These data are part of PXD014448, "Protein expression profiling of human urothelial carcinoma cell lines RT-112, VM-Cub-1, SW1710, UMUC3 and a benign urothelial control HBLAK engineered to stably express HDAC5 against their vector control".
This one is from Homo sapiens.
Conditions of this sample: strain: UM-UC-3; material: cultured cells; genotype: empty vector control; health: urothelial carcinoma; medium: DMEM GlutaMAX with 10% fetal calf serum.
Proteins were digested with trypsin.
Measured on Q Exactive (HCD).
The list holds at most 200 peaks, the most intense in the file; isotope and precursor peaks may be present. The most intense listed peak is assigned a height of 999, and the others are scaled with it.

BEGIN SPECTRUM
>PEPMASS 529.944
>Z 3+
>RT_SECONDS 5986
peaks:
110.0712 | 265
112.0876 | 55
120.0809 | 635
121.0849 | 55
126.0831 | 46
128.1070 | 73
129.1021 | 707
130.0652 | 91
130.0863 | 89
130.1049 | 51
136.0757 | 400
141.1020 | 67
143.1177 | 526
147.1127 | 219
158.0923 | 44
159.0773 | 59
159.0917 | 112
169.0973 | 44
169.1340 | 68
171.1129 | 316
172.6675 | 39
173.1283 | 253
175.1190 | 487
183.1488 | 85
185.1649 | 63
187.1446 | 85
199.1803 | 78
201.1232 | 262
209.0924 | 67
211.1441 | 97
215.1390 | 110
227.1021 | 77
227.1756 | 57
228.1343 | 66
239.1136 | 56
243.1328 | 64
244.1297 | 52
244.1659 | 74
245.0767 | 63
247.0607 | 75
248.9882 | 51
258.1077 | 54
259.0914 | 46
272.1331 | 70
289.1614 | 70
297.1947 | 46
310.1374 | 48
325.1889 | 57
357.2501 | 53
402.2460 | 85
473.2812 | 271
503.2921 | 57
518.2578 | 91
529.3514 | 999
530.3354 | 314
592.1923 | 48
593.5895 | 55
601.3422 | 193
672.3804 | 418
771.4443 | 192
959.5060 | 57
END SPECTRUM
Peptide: GLEESLGMVAQALNR
Estimated probability: 0.99
Mods: none; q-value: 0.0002; Precursor neutral mass: 1586.810 Da
Fragment annotation:
y1	175.1190
y2	289.1614
y3	402.2460
y4	473.2812
y5	601.3422
y6	672.3804
y7	771.4443
y9	959.5060
b2	171.1129
y1-NH3	158.0923
y2-NH3	272.1331
a2	143.1177
immonium R-NH3	112.0876